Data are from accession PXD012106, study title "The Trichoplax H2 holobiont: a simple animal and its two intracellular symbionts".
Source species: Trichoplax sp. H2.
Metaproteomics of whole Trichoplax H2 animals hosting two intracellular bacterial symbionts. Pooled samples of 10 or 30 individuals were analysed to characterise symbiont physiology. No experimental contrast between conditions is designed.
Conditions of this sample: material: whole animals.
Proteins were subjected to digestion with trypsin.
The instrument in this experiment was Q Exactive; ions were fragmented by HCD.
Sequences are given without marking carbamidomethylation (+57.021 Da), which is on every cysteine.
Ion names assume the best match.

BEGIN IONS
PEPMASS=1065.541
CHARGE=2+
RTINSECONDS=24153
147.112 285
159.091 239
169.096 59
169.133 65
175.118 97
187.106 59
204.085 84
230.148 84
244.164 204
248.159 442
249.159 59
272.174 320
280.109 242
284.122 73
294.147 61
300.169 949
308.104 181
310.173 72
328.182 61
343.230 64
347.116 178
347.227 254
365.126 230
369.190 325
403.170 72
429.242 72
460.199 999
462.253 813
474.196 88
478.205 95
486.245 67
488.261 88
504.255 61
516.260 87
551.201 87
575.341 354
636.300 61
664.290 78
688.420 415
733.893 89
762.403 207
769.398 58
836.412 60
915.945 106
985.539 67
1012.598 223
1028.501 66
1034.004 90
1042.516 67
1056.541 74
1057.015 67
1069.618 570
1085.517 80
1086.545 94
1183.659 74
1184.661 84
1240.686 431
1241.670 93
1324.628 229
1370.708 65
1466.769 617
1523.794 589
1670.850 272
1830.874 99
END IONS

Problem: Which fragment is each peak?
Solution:
y1 +K	147.11
y2 +T	248.16
y3 +V	347.23
y4 +D	462.25
y5 +I	575.34
y6 +L	688.42
y9 +PNL	1012.60
y10 +G	1069.62
y11 +N	1183.66
y12 +G	1240.69
y14 +PE	1466.77
y14^2+	733.89
y15 +G	1523.79
y15^2+	762.40
y16 +F	1670.85
y17 +C	1830.87
y17^2+	915.95
b2 +IW	300.17
b3 +C	460.20
b5 +FG	664.29
y2-18	230.15
a2	272.17
prec-17^2+	1057.02
internal CF-28	280.11
internal GPE	284.12
internal CF	308.10
internal IDV	328.18
internal WC	347.12
internal CFG	365.13
internal WCFG	551.20
imm W	159.09
y11 isotope	1184.66

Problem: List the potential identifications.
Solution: IWCFGPEGNGPNLLIDVTK, 0.99

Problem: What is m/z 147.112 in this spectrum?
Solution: m/z 147.112 is labelled y1, which refers to the last residue (K), charge 1+.

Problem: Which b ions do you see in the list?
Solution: b2, b3 and b5.

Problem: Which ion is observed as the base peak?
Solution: m/z 460.199 is assigned as b3, that is, the first 3 residues (IWC), charge 1+.

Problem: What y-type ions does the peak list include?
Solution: y1, y2, y3, y4, y5, y6, y9, y10, y11, y12, y14, y15, y16 and y17.